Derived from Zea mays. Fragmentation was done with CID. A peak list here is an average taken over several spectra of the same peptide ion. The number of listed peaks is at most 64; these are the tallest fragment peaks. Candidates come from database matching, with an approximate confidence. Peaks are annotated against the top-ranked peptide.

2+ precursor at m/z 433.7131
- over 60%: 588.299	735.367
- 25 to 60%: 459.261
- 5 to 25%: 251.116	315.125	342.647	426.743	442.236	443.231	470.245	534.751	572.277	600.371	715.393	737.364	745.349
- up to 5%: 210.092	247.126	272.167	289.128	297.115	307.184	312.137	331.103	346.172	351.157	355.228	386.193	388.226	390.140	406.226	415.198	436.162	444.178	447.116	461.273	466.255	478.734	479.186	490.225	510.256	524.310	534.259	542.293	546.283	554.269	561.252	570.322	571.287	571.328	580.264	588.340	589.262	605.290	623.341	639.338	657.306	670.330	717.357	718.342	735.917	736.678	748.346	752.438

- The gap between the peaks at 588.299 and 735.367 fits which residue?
  Gap 147.068: phenylalanine (F), residue mass 147.068.

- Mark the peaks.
  388.226 [y3 +NVR]; 459.261 [y4 +A]; 588.299 [y5 +E]; 735.367 [y6 +F]; 479.186 [b4]; 442.236 [y4-NH3]; 571.287 [y5-NH3]; 717.357 [y6-H2O]; 718.342 [y6-NH3]; 390.140 [b3-H2O]; 251.116 [a2]; 297.115 [EAN-H2O internal]; 315.125 [EAN internal]

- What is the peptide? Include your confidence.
  1. MFEANVR: 98%